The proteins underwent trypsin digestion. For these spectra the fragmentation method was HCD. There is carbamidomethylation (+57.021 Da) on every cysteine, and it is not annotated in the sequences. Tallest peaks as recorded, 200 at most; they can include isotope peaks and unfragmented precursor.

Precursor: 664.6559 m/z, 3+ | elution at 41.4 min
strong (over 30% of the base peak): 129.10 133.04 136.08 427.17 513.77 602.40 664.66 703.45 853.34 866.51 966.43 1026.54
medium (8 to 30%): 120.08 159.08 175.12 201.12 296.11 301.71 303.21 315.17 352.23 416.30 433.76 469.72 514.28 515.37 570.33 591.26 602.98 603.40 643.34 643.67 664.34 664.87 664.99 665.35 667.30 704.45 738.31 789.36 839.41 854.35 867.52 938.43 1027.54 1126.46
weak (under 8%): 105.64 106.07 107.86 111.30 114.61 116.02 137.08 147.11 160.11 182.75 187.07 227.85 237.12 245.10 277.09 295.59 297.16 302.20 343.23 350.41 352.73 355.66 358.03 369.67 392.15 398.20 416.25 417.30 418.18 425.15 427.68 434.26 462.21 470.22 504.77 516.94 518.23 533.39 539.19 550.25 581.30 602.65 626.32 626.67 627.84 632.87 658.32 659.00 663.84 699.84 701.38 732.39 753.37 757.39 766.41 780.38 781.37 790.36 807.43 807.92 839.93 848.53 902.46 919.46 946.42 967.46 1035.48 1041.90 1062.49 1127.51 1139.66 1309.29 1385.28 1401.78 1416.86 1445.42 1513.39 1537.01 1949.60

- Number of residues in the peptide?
  Peptide length = 16 residues.

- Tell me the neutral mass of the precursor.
  M = (m/z − 1.00728) × 3 = 1990.946 Da.

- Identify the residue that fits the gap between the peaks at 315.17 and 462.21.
  The peaks are 147.04 apart, matching methionine (M) with oxidation with residue mass 147.04.

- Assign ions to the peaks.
  175.12,y1
303.21,y2
416.30,y3
515.37,y4
602.40,y5
301.71,y5++
703.45,y6
352.23,y6++
866.51,y7
433.76,y7++
1026.54,y8
513.77,y8++
570.33,y9++
627.84,y10++
839.41,y13++
187.07,b2
315.17,b3
462.21,b4
738.31,b6
369.67,b6++
853.34,b7
427.17,b7++
966.43,b8
1126.46,b9
343.23,y6-H2O++
504.77,y8-H2O++
297.16,b3-H2O
398.20,b4-CH4SO
159.08,a2
938.43,a8
664.66,precursor+++
277.09,int. M[Oxidation]E
425.15,int. CYT
120.08,imm. F
133.04,imm. C(cam)
136.08,imm. Y
137.08,imm. Y M+1
352.73,y6++ M+1
417.30,y3 M+1
603.40,y5 M+1
664.99,precursor+++ M+1
704.45,y6 M+1
854.35,b7 M+1
867.52,y7 M+1
1027.54,y8 M+1

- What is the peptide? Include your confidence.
  DAKM[Oxidation]EFDICYTSVLKR
Conf.: near certain
Runners-up: none

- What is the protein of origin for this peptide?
  Phosphoglycerate mutase 2 (PGAM2, P15259), residues 47 to 62.

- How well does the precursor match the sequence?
  The mass error is -1.7 ppm, as the calculated m/z is 664.6570.

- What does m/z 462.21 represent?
  At m/z 462.21 the ion is b4, which denotes the first 4 residues (DAKM), charge 1+.

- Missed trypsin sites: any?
  The chain stayed uncut after K3 and K15, which makes 2.